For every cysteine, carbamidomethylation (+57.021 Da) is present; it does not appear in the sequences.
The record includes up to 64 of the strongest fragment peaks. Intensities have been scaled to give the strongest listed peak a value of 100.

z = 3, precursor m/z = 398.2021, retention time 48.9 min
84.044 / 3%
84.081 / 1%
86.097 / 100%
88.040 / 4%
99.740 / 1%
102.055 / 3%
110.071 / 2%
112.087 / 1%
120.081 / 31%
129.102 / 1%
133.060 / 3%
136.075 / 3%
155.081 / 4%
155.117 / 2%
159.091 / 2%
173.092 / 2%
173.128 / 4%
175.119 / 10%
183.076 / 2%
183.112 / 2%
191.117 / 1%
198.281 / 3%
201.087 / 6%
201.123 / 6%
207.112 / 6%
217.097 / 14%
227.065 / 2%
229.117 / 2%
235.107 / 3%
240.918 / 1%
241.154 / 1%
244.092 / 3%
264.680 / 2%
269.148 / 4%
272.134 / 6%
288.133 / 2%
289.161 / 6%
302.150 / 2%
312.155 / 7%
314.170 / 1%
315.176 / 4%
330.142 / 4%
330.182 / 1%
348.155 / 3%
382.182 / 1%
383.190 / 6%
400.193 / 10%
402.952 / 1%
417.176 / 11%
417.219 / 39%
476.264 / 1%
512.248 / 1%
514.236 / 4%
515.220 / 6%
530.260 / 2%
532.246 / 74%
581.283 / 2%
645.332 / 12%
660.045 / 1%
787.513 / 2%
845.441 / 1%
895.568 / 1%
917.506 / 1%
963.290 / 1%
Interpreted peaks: y1 +R (175.119), y2 +N (289.161), y3 +Q (417.219), y4 +D (532.246), y5 +I (645.332), y7 +SL (845.441), b2 +EA (201.087), b3 +F (348.155), y2-NH3 (272.134), y3-NH3 (400.193), y4-H2O (514.236), y4-NH3 (515.220), b2-H2O (183.076), b3-H2O (330.142), b4-H2O (417.176), b5-H2O (530.260), a1 (102.055), a2 (173.092), internal-SL-CO (173.128), internal-SL-H2O (183.112), internal-SL (201.123), internal-FS-CO (207.112), internal-FS-H2O (217.097), internal-ID (229.117), internal-FS (235.107), internal-DQ (244.092), immonium E-H2O (84.044), immonium L/I (86.097), immonium D (88.040), immonium R-NH3 (112.087), immonium F (120.081)
Leading candidate: EAFSLIDQNR 99%
Mods: none
Formula: C51H81N15O18
Bond coverage: 7 of 9
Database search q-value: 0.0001
Organism: Schistosoma mansoni
Observed mass: 1191.584 Da
Order taken from the database: E1-A2, S4-L5

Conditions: The sample was prepared from Schistosoma mansoni. Recorded for this sample: material: esophageal fragment of adult worm; time: adult, 45 days after mouse infection. Proteins were subjected to digestion with trypsin. Instrument for these spectra: Q Exactive HF.